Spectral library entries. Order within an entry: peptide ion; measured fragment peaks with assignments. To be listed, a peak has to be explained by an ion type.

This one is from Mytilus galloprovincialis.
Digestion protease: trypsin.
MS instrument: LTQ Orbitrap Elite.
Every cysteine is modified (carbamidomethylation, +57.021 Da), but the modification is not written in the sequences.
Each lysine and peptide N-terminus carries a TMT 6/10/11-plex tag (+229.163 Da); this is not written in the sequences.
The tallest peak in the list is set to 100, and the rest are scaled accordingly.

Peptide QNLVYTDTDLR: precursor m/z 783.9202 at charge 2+
136.0755 12 imm(Y)
158.0924 8 y1-NH3
175.1188 38 y1
200.1398 4 int NL-CO
217.0825 5 int TD
228.1337 6 int NL
230.1699 42 whole tag
237.1245 3 int YT-CO
265.1189 3 int YT
271.1763 9 y2-NH3
288.2028 100 y2
327.2034 4 int NLV
330.2333 14 a1
332.1106 4 int DTD
358.2289 17 b1
433.1573 3 int TDTD
444.2765 7 a2
472.2706 29 b2
504.2772 15 y4
557.3602 15 a3
585.3547 31 b3
656.4305 4 a4
667.3995 3 b4-NH3
684.4238 23 b4
847.4865 6 b5
883.4117 6 y7
982.4791 6 y8
1063.5574 5 b7
1209.6084 4 y10
1279.6335 3 b9
Estimated confidence: secure

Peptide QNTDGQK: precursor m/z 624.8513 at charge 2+
230.1700 100 whole tag
330.2339 15 a1
358.2291 20 b1
376.2751 22 y1
472.2686 12 b2
504.3347 7 y2
561.3552 32 y3
573.3173 5 b3
670.3386 3 b4-H2O
676.3792 10 y4
688.3431 29 b4
745.3681 5 b5
777.4336 7 y5
891.4655 10 y6
Estimated confidence: secure

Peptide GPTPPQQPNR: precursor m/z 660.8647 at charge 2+
101.0703 6 imm(Q)
158.0920 6 y1-NH3
175.1185 28 y1
230.1700 100 whole tag
259.1965 24 a1
272.1349 22 y2-NH3
287.1912 43 b1
323.1712 26 int PPQ
354.1774 15 int PQQ
369.1877 23 y3-NH3
384.2427 10 b2
386.2137 29 y3
451.2289 32 int PPQQ
457.2958 29 a3
467.2820 15 b3-H2O
485.2914 90 b3
514.2721 8 y4
739.3830 24 y6
779.4585 18 a6
807.4537 19 b6
819.4108 54 y7-NH3
836.4357 87 y7
935.5056 6 b7
1034.5342 31 y9
Estimated confidence: secure